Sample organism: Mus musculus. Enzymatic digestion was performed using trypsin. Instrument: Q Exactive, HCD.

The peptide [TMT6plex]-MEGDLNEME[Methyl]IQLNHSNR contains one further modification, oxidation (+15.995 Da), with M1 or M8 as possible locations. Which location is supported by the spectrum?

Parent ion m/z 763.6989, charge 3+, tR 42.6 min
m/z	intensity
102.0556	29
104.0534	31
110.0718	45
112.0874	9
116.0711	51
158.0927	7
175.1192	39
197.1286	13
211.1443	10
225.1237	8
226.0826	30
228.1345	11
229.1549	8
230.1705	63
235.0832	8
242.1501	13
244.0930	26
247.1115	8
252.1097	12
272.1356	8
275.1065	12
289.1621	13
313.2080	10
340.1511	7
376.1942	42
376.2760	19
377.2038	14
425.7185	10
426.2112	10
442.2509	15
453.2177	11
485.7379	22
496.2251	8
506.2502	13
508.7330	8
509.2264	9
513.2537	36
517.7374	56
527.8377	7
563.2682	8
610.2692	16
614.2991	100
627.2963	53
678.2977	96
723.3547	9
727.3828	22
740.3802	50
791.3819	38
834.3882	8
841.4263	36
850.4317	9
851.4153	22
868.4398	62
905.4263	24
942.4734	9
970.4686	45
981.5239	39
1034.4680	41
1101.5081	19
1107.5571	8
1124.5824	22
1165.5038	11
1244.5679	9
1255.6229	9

Compatible with b4 at 678.2977, b5 at 791.3819 and b7 at 1034.4680: M1. Not compatible: M8. [TMT6plex]-M[Oxidation]EGDLNEME[Methyl]IQLNHSNR, modified at M1.

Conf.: 90%
Matched peaks: imm(E) 102.0556 | imm(M) 104.0534 | imm(H) 110.0718 | imm(R-NH3) 112.0874 | y1-NH3 158.0927 | y1 175.1192 | int NE-H2O 226.0826 | int LN 228.1345 | tag ion 230.1705 | int IQ 242.1501 | int NE 244.0930 | int ME[Methyl]-CO 247.1115 | int NH 252.1097 | y2-NH3 272.1356 | int ME[Methyl] 275.1065 | y2 289.1621 | y3 376.1942 | b1 377.2038 | y7-H2O++ 425.7185 | y7-NH3++ 426.2112 | b2-CH4SO 442.2509 | y4-NH3 496.2251 | b2 506.2502 | y4 513.2537 | b3 563.2682 | y5-NH3 610.2692 | b4-CH4SO 614.2991 | y5 627.2963 | b4 678.2977 | y6-NH3 723.3547 | b5-CH4SO 727.3828 | y6 740.3802 | b5 791.3819 | b6-CH4SO 841.4263 | y7-H2O 850.4317 | y7-NH3 851.4153 | y7 868.4398 | b6 905.4263 | b7-CH4SO 970.4686 | y8 981.5239 | b7 1034.4680 | b8-CH4SO 1101.5081 | y9-NH3 1107.5571 | y9 1124.5824 | b8 1165.5038 | b9-CH4SO 1244.5679 | y10 1255.6229